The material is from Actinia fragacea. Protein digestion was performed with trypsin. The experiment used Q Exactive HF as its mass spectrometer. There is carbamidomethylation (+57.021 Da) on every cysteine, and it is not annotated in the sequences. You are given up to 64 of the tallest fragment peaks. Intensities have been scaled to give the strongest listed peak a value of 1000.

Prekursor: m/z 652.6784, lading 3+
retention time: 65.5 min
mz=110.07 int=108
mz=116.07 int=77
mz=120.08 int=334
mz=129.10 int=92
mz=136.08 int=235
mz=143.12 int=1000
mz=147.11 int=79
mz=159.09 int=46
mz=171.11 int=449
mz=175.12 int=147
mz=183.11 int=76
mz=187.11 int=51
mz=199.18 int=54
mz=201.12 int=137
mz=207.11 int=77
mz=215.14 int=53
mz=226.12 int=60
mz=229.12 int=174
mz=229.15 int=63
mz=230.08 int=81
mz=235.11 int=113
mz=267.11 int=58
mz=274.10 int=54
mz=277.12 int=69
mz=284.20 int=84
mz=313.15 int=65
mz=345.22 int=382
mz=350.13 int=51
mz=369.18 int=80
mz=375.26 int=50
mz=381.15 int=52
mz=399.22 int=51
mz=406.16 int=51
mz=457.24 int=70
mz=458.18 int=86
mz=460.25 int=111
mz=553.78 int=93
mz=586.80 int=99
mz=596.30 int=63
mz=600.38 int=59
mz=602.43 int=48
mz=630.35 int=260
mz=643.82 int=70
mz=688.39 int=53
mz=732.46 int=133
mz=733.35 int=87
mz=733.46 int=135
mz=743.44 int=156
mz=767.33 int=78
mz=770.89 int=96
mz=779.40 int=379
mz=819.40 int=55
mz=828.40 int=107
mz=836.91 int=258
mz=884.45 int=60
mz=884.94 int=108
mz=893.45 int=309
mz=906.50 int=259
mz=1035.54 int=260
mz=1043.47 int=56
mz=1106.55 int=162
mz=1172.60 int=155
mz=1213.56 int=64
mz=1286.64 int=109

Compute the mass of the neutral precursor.
A neutral mass of 1955.013 Da follows from (m/z − 1.00728) × 3.

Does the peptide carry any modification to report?
None to report.

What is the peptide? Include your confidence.
GILDGTLNHEYLGIDGLR
Match confidence: 0.99
Other contenders: none found

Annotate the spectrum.
immonium H (110.07); immonium Y (136.08); a2 (143.12); b2 (171.11); y1 (175.12); int(LD-CO) (201.12); int(TL) (215.14); int(LD) (229.12); int(HE) (267.11); int(DGT) (274.10); b3 (284.20); y3 (345.22); int(NHE) (381.15); b4 (399.22); y4 (460.25); y10++ (586.80); y6 (630.35); y11++ (643.82); y7 (743.44); y14-NH3++ (770.89); y14++ (779.40); y15-NH3++ (828.40); y15++ (836.91); y16-H2O++ (884.45); y16-NH3++ (884.94); y16++ (893.45); y8 (906.50); y9 (1035.54); y10 (1172.60); y11 (1286.64)

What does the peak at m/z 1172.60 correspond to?
Ion y10 is the peak at m/z 1172.60: the last 10 residues (HEYLGIDGLR), charge 1+.